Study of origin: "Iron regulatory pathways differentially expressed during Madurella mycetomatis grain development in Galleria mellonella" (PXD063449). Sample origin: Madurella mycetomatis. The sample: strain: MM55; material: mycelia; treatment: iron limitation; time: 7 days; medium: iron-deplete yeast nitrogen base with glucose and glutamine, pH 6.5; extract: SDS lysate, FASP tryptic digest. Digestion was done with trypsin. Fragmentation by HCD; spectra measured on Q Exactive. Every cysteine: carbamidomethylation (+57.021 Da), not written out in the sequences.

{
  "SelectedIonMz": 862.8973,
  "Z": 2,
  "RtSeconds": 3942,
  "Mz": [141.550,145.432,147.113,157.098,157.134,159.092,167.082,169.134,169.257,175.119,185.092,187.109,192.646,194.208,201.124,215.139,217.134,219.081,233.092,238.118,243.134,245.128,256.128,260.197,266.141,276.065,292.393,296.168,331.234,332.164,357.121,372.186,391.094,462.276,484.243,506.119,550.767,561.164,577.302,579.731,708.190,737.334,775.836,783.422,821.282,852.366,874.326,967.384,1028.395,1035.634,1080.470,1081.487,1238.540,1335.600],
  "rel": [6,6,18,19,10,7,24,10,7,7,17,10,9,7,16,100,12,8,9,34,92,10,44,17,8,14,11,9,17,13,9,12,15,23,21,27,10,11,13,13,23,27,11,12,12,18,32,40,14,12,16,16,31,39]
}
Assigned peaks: 147.113: y1; 260.197: y2; 331.234: y3; 462.276: y4; 577.302: y5; 737.334: y6; 852.366: y7; 967.384: y8; 1080.470: y9; 1238.540: y11; 1335.600: y12; 243.134: b2; 215.139: a2; 157.098: int(PS-CO); 167.082: int(PS-H2O); 185.092: int(PS); 217.134: int(FP-CO); 238.118: int(PSA-H2O); 245.128: int(FP); 256.128: int(PSA); 276.065: int(DC); 391.094: int(DDC); 484.243: int(PSALD); 506.119: int(DDCD)
Suggested sequence: LEFPSALDDCDMAIK [99%]
Modifications: only the fixed ones
Theoretical neutral mass: 1723.7797 Da
Precursor mass error: +0.2 ppm
Explained intensity: 67%
Bond coverage: 12 of 14
Protein's organism: Madurella mycetomatis
Order taken from the database: L1-E2, S5-A6